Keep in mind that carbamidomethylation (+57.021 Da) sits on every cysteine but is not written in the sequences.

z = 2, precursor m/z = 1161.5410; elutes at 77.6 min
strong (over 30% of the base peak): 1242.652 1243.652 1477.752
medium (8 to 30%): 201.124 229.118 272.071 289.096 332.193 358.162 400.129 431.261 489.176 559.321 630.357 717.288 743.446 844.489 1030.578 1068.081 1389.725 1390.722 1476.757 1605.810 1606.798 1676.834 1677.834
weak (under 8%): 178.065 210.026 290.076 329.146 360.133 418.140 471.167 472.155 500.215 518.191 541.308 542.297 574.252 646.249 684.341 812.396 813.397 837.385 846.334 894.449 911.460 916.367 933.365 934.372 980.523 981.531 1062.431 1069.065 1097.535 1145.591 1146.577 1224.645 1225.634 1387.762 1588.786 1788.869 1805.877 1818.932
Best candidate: DIECQAESFPN(deam)WTLAQVGQK [high]
Modified residues: deamidation on N11 | Theoretical neutral mass: 2321.0634 Da | Mass error: +1.7 ppm | Protein match: Mucin-5B (MUC5B, Q9HC84) | Position in protein: 1546-1565 | Precursor neutral mass: 2321.067 Da | Residues the ladder does not order: D1-I2, G18-K20
Annotated peaks:
* 332.19 = y3
* 431.26 = y4
* 559.32 = y5
* 630.36 = y6
* 743.45 = y7
* 844.49 = y8
* 1030.58 = y9
* 1145.59 = y10
* 1242.65 = y11
* 1389.73 = y12
* 1476.76 = y13
* 1605.81 = y14
* 1676.83 = y15
* 229.12 = b2
* 358.16 = b3
* 518.19 = b4
* 646.25 = b5
* 717.29 = b6
* 846.33 = b7
* 933.37 = b8
* 542.30 = y5-NH3
* 1224.65 = y11-H2O
* 1225.63 = y11-NH3
* 1062.43 = b9-H2O
* 201.12 = a2
* 289.10 = internal-CQ
* 329.15 = internal-QAE
* 360.13 = internal-CQA
* 400.13 = internal-ECQ-H2O
* 418.14 = internal-ECQ
* 489.18 = internal-ECQA
* 500.22 = internal-PN(deam)WT
* 684.34 = internal-PN(deam)WTLA
* 934.37 = b8 13C
* 1243.65 = y11 13C

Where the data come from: The sample is from Homo sapiens. Sample details: material: lung tissue; clinical group: lung adenocarcinoma tumor; method: nanoLC-MS/MS, Q Exactive Plus, data-dependent, label-free. Digest: trypsin. Fragmentation used: HCD.